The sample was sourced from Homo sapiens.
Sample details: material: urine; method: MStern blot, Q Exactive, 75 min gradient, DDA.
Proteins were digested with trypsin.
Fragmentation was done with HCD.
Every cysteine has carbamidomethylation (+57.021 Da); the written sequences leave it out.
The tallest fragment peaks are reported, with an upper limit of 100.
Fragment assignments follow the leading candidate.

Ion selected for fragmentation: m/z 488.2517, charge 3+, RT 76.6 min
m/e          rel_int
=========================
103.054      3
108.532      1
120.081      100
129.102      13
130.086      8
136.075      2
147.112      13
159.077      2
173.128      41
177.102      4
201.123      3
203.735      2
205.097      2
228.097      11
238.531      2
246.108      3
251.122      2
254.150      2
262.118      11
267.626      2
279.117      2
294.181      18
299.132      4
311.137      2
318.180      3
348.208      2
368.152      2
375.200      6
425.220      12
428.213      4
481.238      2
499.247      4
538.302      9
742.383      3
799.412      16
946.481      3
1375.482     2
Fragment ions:
120.081  Imm-F
129.102  y_1-H2O
130.086  y_1-NH3
147.112  y_1
159.077  internal GT
173.128  a_2
177.102  internal FG-CO
201.123  b_2
205.097  internal FG
228.097  internal SGT-H2O
246.108  internal SGT
251.122  internal MF-CO
262.118  internal FGG
279.117  internal MF
294.181  y_2
318.180  internal GFL
375.200  internal GGFL
425.220  y_3
428.213  b_5-H2O
499.247  b_6-H2O
538.302  y_4
742.383  y_6
799.412  y_7
946.481  y_8
Matches: {"SLSGTAFGGFLMFK": "99%"}
Elemental formula: C69H103N15O18S
Error: +0.4 ppm
Share of listed intensity explained: 91%
Cleavages seen: 8 of 13
Protein match: Multimerin-2 (MMRN2, Q9H8L6)
Residues: 935-948
Order taken from the database: S1-L2, S3-A6, G9-F10